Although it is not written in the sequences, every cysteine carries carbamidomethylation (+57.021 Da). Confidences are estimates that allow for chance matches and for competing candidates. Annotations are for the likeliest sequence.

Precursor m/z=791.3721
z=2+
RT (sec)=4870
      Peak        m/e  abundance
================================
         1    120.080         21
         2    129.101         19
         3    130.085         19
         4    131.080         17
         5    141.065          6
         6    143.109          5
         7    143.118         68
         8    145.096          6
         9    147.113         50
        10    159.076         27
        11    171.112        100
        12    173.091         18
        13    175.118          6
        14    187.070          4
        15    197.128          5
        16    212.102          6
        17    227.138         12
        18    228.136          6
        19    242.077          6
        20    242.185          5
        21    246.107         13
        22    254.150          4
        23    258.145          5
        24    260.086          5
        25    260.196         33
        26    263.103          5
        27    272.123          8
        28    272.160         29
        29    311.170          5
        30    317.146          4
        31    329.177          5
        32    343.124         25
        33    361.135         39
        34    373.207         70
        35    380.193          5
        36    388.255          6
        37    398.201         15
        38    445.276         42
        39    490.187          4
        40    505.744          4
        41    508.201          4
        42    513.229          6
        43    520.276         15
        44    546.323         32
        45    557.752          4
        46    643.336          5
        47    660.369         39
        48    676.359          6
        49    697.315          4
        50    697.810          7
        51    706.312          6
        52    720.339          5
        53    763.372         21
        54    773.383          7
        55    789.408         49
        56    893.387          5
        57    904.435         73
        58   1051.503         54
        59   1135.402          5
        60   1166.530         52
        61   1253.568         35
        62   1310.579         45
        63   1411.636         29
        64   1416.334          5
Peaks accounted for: y1 at 147.113, y2 at 260.196, y3 at 388.255, y4 at 445.276, y5 at 546.323, y6 at 660.369, y7 at 789.408, y8 at 904.435, y9 at 1051.503, y10 at 1166.530, y11 at 1253.568, y12 at 1310.579, y13 at 1411.636, y13 2+ at 706.312, b2 at 171.112, b3 at 272.160, y1-H2O at 129.101, y1-NH3 at 130.085, y2-H2O at 242.185, y6-NH3 at 643.336, y13-H2O 2+ at 697.315, y13-NH3 2+ at 697.810, b3-H2O at 254.150, b4-H2O at 311.170, b5-H2O at 398.201, b6-H2O at 513.229, a2 at 143.118, internal TG-CO at 131.080, internal TG-H2O at 141.065, internal AT-CO at 145.096, internal TG at 159.076, internal AT at 173.091, internal GSD-H2O at 242.077, internal TGS at 246.107, internal GSD at 260.086, internal DF at 263.103, internal ATGS at 317.146, internal TGSD at 361.135, imm(F) at 120.080
Top hit: VATGSDFDENTGQIK
Confidence: near certain, 99%
Modifications: none
Theoretical neutral mass: 1580.7318 Da
Intensity explained: 80%
Observed mass: 1580.730 Da

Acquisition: The material is from Phormidium sp. OSCR. Sample conditions: material: cell pellet; treatment: 13C-bicarbonate (2% 13C); setting: stirred photobioreactor, 16:8 h light:dark. Enzyme used for proteolysis: trypsin. Run on Q Exactive, fragmented with HCD.